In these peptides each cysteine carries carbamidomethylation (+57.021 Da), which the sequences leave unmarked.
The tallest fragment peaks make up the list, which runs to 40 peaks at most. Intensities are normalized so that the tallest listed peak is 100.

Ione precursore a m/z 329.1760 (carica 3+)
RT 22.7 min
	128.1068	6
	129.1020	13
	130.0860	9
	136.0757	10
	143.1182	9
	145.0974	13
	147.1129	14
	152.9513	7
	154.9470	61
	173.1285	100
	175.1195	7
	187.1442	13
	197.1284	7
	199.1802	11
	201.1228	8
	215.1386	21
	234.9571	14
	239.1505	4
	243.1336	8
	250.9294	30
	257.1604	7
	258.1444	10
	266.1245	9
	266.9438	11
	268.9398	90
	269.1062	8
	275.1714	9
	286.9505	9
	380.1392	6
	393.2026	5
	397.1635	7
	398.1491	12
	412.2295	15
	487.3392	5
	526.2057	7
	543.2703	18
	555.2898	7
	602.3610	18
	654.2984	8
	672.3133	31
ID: SLIEMHQK (confident)
Formula: C42H72N12O13S
Theoretical neutral mass: 984.5063 Da
Share of listed intensity explained: 43%
Backbone bonds with an ion: 6 of 7
Precursor neutral mass: 984.506 Da
Annotation: {"173.1285": "a2", "672.3133": "y5", "543.2703": "y4", "412.2295": "y3", "147.1129": "y1", "129.1020": "y1-H2O", "398.1491": "internal EMH", "258.1444": "y2-NH3", "130.0860": "y1-NH3", "275.1714": "y2", "201.1228": "b2", "654.2984": "y5-H2O", "526.2057": "internal EMHQ", "257.1604": "y2-H2O", "397.1635": "internal MHQ", "380.1392": "internal EMH-H2O", "393.2026": "y6 2+"}

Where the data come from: Experimental condition: organism: Metallosphaera javensis; material: whole cells; treatment: none (host monoculture). The proteins were cleaved with trypsin. The spectra come from Orbitrap Exploris 480, and fragmentation was by HCD.